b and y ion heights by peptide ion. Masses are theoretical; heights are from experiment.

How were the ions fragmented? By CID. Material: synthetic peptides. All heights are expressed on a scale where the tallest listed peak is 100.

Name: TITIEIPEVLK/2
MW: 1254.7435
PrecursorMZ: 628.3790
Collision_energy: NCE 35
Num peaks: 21
215.139 18 b2
260.197 3 y2
316.187 11 b3
359.265 2 y3
414.247 1 y7^2
429.271 9 b4
470.789 2 y8^2
488.308 2 y4
521.313 67 y9^2
558.313 16 b5
577.855 1 y10^2
585.361 50 y5
671.397 14 b6
698.445 42 y6
768.450 1 b7
827.487 81 y7
897.493 2 b8
940.571 25 y8
996.561 5 b9
1041.619 100 y9
1109.645 9 b10

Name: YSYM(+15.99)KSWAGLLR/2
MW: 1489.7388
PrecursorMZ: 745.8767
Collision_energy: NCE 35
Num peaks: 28
251.103 2 b2
288.203 7 y2
358.216 8 y6^2
401.287 7 y3
401.732 7 y7^2
414.166 8 b3
458.309 28 y4
517.226 5 b8^2
529.346 32 y5
539.297 19 y9^2
545.737 6 b9^2
561.201 29 b4
602.279 73 b10^2
620.829 60 y10^2
664.345 31 y11^2
689.296 37 b5
715.425 91 y6
776.328 13 b6
802.457 100 y7
930.552 39 y8
962.408 9 b7
1033.445 13 b8
1077.587 21 y9
1090.466 6 b9
1203.550 10 b10
1240.651 8 y10
1316.634 15 b11
1327.683 2 y11

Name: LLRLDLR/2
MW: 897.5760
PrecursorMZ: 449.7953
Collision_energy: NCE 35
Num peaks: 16
175.119 3 y1
227.175 1 b2
258.661 1 y4^2
288.203 93 y2
306.197 1 b5^2
336.711 1 y5^2
362.739 1 b6^2
383.277 1 b3
393.253 1 y6^2
403.230 1 y3
496.361 1 b4
516.314 1 y4
611.388 100 b5
672.415 1 y5
724.472 1 b6
785.499 1 y6

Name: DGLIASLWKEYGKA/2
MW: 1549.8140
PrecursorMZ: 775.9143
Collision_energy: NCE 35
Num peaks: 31
218.150 1 y2
275.171 9 y3
286.140 22 b3
399.224 14 b4
438.235 27 y4
441.229 2 y7^2
470.261 14 b5
541.287 6 y9^2
557.293 9 b6
557.301 9 b10^2
567.277 21 y5
576.806 9 y10^2
633.348 37 y11^2
667.343 4 b12^2
670.377 13 b7
689.890 11 y12^2
695.372 43 y6
718.401 86 y13^2
731.390 32 b13^2
856.456 16 b8
881.452 85 y7
984.551 4 b9
994.536 35 y8
1081.568 88 y9
1113.594 37 b10
1152.605 100 y10
1265.689 10 y11
1276.657 35 b11
1333.679 23 b12
1378.773 1 y12
1461.774 1 b13

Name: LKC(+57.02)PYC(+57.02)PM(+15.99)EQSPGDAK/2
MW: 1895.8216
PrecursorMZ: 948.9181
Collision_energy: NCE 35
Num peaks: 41
333.177 1 y3
390.198 1 y4
402.217 28 b3
416.196 1 y8^2
487.251 22 y5
489.713 1 y9^2
499.270 1 b4
533.730 1 b8^2
538.240 3 y10^2
574.283 14 y6
598.251 1 b9^2
618.255 1 y11^2
662.280 11 b10^2
662.333 11 b5
699.787 1 y12^2
702.342 7 y7
705.796 1 b11^2
748.313 10 y13^2
754.323 1 b12^2
782.833 1 b13^2
822.364 24 b6
828.329 100 y14^2
831.384 9 y8
840.347 21 b14^2
875.865 7 b15^2
892.376 11 y15^2
919.416 6 b7
978.420 3 y9
1066.452 4 b8
1075.472 50 y10
1195.495 7 b9
1235.503 21 y11
1323.553 11 b10
1398.566 4 y12
1410.585 20 b11
1495.619 57 y13
1507.638 2 b12
1564.659 2 b13
1655.650 6 y14
1679.686 38 b14
1750.723 1 b15

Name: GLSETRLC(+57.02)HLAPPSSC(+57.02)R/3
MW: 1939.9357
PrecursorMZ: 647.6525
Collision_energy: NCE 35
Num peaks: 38
211.594 1 y3^2
255.110 1 y4^2
258.145 1 b3
303.637 3 y5^2
335.150 1 y2
352.163 36 y6^2
379.214 1 b7^2
387.187 1 b4
387.682 1 y7^2
422.182 1 y3
444.224 1 y8^2
459.229 1 b8^2
488.235 1 b5
509.214 3 y4
512.753 2 y9^2
527.759 28 b9^2
584.301 50 b10^2
592.769 1 y10^2
606.266 22 y5
619.819 100 b11^2
644.336 1 b6
668.346 4 b12^2
703.319 84 y6
727.361 1 y12^2
757.420 2 b7
774.356 35 y7
777.885 3 y13^2
803.904 1 b15^2
842.406 1 y14^2
883.919 1 b16^2
885.922 12 y15^2
887.440 7 y8
917.451 5 b8
942.464 1 y16^2
1024.499 1 y9
1054.510 4 b9
1167.594 1 b10
1238.631 15 b11

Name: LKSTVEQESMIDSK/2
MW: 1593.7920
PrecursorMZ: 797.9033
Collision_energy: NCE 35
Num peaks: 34
234.145 14 y2
242.186 9 b2
329.218 5 b3
349.172 17 y3
405.189 1 y7^2
430.266 3 b4
458.243 2 b8^2
462.256 11 y4
469.218 1 y8^2
529.334 20 b5
533.740 2 y9^2
567.279 5 b10^2
583.274 1 y10^2
593.296 9 y5
658.377 16 b6
677.314 2 y12^2
680.328 29 y6
681.334 14 b12^2
724.851 5 b13^2
741.361 32 y13^2
786.436 10 b7
809.371 15 y7
915.478 16 b8
937.430 27 y8
1002.510 8 b9
1066.472 79 y9
1133.551 14 b10
1165.541 26 y10
1246.635 29 b11
1266.588 26 y11
1353.620 100 y12
1361.662 69 b12
1448.694 6 b13
1481.715 1 y13